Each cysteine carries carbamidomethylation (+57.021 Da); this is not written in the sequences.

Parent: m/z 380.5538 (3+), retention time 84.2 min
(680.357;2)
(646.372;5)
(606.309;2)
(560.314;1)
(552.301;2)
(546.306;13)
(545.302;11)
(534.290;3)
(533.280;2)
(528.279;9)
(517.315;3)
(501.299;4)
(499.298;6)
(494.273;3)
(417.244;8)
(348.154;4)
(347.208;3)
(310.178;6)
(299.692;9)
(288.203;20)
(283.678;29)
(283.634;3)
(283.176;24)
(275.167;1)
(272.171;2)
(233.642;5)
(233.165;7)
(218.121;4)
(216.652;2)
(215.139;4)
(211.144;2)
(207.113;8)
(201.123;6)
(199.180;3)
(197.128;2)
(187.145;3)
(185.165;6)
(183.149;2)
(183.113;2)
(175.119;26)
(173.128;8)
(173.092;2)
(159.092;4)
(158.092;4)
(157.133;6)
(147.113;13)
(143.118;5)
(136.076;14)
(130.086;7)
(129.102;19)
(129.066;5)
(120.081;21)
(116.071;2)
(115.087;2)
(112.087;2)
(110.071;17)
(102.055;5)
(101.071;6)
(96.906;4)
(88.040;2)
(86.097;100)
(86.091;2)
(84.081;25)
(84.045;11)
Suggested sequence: KAFIGAEIYK (confidence 0.99)
Modified residues: none | Theoretical neutral mass: 1138.6386 Da | Error: +0.8 ppm | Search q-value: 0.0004 | Neutral mass: 1138.640 Da
Ions assigned:
(680.357;2) y6
(646.372;5) unassigned
(606.309;2) y5-NH3
(560.314;1) unassigned
(552.301;2) y4
(546.306;13) unassigned
(545.302;11) unassigned
(534.290;3) y4-H2O
(533.280;2) unassigned
(528.279;9) unassigned
(517.315;3) b5
(501.299;4) unassigned
(499.298;6) b5-H2O
(494.273;3) unassigned
(417.244;8) unassigned
(348.154;4) unassigned
(347.208;3) b3
(310.178;6) y2
(299.692;9) unassigned
(288.203;20) unassigned
(283.678;29) unassigned
(283.634;3) unassigned
(283.176;24) unassigned
(275.167;1) unassigned
(272.171;2) unassigned
(233.642;5) unassigned
(233.165;7) unassigned
(218.121;4) unassigned
(216.652;2) unassigned
(215.139;4) unassigned
(211.144;2) unassigned
(207.113;8) unassigned
(201.123;6) unassigned
(199.180;3) unassigned
(197.128;2) unassigned
(187.145;3) unassigned
(185.165;6) unassigned
(183.149;2) unassigned
(183.113;2) b2-NH3
(175.119;26) unassigned
(173.128;8) unassigned
(173.092;2) unassigned
(159.092;4) unassigned
(158.092;4) unassigned
(157.133;6) unassigned
(147.113;13) y1
(143.118;5) unassigned
(136.076;14) Y immonium
(130.086;7) y1-NH3
(129.102;19) y1-H2O
(129.066;5) unassigned
(120.081;21) F immonium
(116.071;2) unassigned
(115.087;2) unassigned
(112.087;2) unassigned
(110.071;17) unassigned
(102.055;5) E immonium
(101.071;6) unassigned
(96.906;4) unassigned
(88.040;2) unassigned
(86.097;100) L/I immonium
(86.091;2) unassigned
(84.081;25) K-NH3 immonium
(84.045;11) E-H2O immonium

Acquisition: Sample conditions: organism: cyanobacterial consortium (Candidatus Phormidium alkaliphilum with heterotrophic bacteria); material: cell pellet; treatment: 13C-bicarbonate (2% 13C); setting: stirred photobioreactor, 16:8 h light:dark. Proteins were proteolysed with trypsin. The mass spectrometer used was Q Exactive, with HCD as the fragmentation method.